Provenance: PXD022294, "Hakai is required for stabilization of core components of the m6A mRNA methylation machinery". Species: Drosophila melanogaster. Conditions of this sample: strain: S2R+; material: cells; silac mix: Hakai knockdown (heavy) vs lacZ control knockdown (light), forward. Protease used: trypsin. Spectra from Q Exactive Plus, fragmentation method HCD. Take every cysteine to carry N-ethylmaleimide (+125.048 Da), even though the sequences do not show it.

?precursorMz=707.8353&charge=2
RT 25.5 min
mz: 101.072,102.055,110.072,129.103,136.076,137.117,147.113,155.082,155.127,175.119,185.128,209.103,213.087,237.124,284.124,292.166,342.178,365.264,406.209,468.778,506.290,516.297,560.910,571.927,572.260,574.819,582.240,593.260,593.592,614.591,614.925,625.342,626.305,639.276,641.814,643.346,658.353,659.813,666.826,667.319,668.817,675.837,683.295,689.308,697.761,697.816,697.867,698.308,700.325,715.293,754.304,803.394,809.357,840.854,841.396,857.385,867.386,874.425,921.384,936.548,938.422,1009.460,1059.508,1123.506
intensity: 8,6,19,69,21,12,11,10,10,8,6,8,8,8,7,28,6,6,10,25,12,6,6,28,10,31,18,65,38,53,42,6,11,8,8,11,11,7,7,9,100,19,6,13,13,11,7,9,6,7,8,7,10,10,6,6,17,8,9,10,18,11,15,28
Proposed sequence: YKNAALDSTEM(ox)R (99%)
Modifications: oxidation on M11; Matched intensity: 22%; Cleavages seen: 8 of 11; Protein match: Importin subunit alpha (Kap-alpha1, O76521); Residues: 9-20; Measured neutral mass: 1413.656 Da; Residues the ladder does not order: S8-M11
Fragment ions: imm E at 102.055; imm Y at 136.076; y1 at 175.119; b2 at 292.166; b3 at 406.209; y11²⁺ at 626.305; y5 at 639.276; precursor-CH4SO²⁺ at 675.837; y6 at 754.304; y7-CH4SO at 803.394; y7 at 867.386; y8-CH4SO at 874.425; y8 at 938.422; y9 at 1009.460; y10-CH4SO at 1059.508; y10 at 1123.506